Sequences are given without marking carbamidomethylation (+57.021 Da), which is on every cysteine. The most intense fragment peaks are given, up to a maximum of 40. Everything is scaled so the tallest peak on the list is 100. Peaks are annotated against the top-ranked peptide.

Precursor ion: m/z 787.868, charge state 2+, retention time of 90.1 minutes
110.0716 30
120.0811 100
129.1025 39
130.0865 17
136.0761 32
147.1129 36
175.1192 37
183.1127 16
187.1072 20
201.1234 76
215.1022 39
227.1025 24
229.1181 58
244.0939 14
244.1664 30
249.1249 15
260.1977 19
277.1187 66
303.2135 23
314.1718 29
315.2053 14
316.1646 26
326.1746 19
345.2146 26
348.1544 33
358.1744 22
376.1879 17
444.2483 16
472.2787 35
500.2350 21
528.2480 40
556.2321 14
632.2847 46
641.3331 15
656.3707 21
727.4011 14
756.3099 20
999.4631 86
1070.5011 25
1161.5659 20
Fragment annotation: 147.11 y1 +K, 244.17 y2 +P, 315.21 y3 +A, 444.25 y4 +E, 999.46 y9, 500.24 y9^2, 1070.50 y10 +A, 229.12 b2 +EV, 376.19 b3 +F, 129.10 y1-H2O, 130.09 y1-NH3, 358.17 b3-H2O, 201.12 a2, 187.11 internal-VD-CO, 215.10 internal-VD, 227.10 internal-PE, 249.12 internal-FE-CO, 277.12 internal-FE, 348.15 internal-FEA, 120.08 imm(F)
Interpretation: EVFEAPEVDDEAPK - 0.99
Molecular formula: C69H103N15O27 | Calculated monoisotopic mass: 1573.7148 Da | Bonds covered: 8 of 13 | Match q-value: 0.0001 | Organism: Caenorhabditis elegans | Stretches of unproven order: E1-V2, P6-D10

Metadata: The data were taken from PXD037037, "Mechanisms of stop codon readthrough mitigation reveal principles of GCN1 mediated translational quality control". Species listed for the study: Caenorhabditis elegans and Homo sapiens. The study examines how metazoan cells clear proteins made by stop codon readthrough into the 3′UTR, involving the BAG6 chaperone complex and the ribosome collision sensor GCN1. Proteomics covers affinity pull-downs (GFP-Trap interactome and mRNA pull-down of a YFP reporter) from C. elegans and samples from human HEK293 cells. Protein cleavage by trypsin. Acquired on Q Exactive HF with HCD.